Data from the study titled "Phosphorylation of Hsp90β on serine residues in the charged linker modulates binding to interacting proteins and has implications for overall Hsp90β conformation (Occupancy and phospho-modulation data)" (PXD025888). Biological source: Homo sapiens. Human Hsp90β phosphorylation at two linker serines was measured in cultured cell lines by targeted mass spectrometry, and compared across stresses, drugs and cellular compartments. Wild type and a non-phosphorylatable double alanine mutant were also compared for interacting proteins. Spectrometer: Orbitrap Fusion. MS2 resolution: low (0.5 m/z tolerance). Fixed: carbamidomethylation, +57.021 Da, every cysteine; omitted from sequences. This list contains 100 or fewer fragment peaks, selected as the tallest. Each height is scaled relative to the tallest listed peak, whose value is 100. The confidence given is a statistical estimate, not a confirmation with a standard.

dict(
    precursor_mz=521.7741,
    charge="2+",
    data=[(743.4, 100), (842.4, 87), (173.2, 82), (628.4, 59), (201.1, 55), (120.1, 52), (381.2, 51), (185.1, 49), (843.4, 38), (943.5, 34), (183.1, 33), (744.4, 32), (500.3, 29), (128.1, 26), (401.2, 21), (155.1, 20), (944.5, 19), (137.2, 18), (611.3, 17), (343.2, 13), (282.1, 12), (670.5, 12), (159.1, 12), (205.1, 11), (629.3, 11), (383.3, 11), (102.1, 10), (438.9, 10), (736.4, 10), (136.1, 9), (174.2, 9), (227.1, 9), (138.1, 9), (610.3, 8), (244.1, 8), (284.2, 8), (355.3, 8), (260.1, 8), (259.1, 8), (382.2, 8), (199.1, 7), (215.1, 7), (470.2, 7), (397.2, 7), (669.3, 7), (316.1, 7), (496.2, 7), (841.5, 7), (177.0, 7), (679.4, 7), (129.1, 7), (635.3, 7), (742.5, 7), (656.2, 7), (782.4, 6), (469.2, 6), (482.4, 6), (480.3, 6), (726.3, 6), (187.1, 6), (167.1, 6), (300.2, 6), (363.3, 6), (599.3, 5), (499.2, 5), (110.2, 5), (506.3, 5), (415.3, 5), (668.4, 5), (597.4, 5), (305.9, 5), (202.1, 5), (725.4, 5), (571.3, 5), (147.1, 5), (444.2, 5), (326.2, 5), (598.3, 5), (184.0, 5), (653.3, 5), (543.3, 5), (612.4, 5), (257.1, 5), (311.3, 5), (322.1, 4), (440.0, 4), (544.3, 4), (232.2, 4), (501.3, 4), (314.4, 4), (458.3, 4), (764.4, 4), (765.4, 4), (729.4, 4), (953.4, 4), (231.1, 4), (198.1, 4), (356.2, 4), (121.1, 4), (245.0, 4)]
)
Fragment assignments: {"185.1": "y1", "401.2": "y3", "500.3": "y4", "628.4": "y5", "842.4": "y7", "943.5": "y8", "201.1": "b2", "415.3": "b4", "543.3": "b5", "167.1": "y1-H2O", "482.4": "y4-H2O", "610.3": "y5-H2O", "611.3": "y5-NH3", "183.1": "b2-H2O", "397.2": "b4-H2O", "841.5": "b8-NH3", "173.2": "a2", "282.1": "b3-H2O or y2-H2O", "743.4": "y6 or b7", "501.3": "y4 iso1", "612.4": "y5-NH3 iso1", "629.3": "y5 iso1", "843.4": "y7 iso1", "944.5": "y8 iso1"}
Suggested sequence: VTVDQVTDR[+10.0083] (0.99)
Modified residues: a heavy SILAC label on R9
Molecular formula: C36[13C]6H73N9[15N]4O17
Intensity explained: 52%
Protein: NHL repeat-containing protein 2 (NHLRC2, Q8NBF2)
Position in protein: 229-237
Precursor neutral mass: 1041.534 Da